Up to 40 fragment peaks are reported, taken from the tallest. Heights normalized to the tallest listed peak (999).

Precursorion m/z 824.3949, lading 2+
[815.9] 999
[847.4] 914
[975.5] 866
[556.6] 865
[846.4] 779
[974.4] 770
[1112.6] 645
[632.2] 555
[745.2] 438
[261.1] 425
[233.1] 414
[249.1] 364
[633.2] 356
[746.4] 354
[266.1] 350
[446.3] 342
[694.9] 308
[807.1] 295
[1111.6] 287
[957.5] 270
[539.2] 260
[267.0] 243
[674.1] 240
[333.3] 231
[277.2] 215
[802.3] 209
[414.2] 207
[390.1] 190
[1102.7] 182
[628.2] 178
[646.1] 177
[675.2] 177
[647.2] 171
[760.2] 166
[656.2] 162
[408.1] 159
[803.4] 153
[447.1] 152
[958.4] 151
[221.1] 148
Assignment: EMFEHQTLGELSAR - confident
Modifications: none; Matched intensity: 48%; Organism: Bacillus subtilis; Neutral mass: 1646.775 Da; Residues whose order the peaks leave open: G9-E10, S12-R14
Interpreted peaks: 333.3 -> y3, 446.3 -> y4, 632.2 -> y6, 745.2 -> y7, 846.4 -> y8, 974.4 -> y9, 1111.6 -> y10, 556.6 -> y10++, 760.2 -> y13++, 261.1 -> b2, 408.1 -> b3, 674.1 -> b5, 802.3 -> b6, 957.5 -> y9-NH3, 390.1 -> b3-H2O, 656.2 -> b5-H2O, 233.1 -> a2, 646.1 -> a5, 958.4 -> y9-NH3 iso1

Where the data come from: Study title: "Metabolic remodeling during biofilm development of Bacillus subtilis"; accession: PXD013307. Source species: Bacillus subtilis subsp. subtilis NCIB 3610 = ATCC 6051 = DSM 10. Sample conditions: strain: NCIB 3610; material: pellicle biofilm cells; time: 28 h. The proteins had been digested by trypsin. For these spectra the fragmentation method was HCD. Low-resolution MS/MS; allow 0.5 m/z on fragment masses.